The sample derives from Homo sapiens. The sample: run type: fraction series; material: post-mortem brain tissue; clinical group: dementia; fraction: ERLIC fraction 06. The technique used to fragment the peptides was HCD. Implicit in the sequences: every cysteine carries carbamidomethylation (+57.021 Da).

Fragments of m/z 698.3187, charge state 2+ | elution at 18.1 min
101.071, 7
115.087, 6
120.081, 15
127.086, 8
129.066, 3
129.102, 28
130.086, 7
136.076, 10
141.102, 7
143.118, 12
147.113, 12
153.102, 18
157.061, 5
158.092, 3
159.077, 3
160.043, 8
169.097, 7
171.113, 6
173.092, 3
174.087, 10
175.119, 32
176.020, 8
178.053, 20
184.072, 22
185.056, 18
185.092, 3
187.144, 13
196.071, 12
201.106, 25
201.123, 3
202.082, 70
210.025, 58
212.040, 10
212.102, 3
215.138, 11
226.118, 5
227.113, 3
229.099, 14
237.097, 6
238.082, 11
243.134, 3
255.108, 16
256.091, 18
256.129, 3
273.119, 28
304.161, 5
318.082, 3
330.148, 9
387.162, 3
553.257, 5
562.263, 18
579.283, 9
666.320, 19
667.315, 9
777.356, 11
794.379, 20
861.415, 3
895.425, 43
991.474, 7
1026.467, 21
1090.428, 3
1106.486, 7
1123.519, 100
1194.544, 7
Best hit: NSAPMTQSFQER [0.99]
Chemical formula: C57H90N18O21S
Monoisotopic mass: 1394.6249 Da
Precursor error: -1.4 ppm
Intensity explained: 63%
Neutral mass: 1394.623 Da
Residues whose order the peaks leave open: N1-S2, F9-Q10
Explained peaks: 175.12 y_1, 304.16 y_2, 579.28 y_4, 666.32 y_5, 794.38 y_6, 895.43 y_7, 1026.47 y_8, 1123.52 y_9, 562.26 y_9(2+), 202.08 b_2, 273.12 b_3, 158.09 y_1-NH3, 777.36 y_6-NH3, 1106.49 y_9-NH3, 553.26 y_9-H2O(2+), 184.07 b_2-H2O, 185.06 b_2-NH3, 255.11 b_3-H2O, 256.09 b_3-NH3, 174.09 a_2, 141.10 internal-AP-CO, 159.08 internal-SA, 169.10 internal-AP, 201.11 internal-PM-CO, 229.10 internal-PM, 256.13 internal-SAP, 330.15 internal-PMT, 101.07 immonium Q, 120.08 immonium F